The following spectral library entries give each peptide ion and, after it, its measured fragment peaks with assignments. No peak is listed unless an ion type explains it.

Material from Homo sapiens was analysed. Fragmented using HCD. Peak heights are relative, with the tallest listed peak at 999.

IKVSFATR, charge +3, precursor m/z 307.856
120.081 [478] immonium F,
158.093 [90] y1-NH3,
173.093 [32] int AT,
175.120 [427] y1,
187.110 [101] int VS,
242.188 [35] b2,
258.156 [32] y2-H2O,
259.142 [106] y2-NH3,
276.167 [697] y2,
323.244 [33] b3-H2O,
329.194 [134] y3-H2O,
347.205 [999] y3,
428.286 [40] b4,
494.272 [113] y4,
563.290 [79] y5-H2O,
575.356 [40] b5,
581.305 [281] y5,
662.368 [33] y6-H2O,
680.374 [118] y6
Confidence: 98%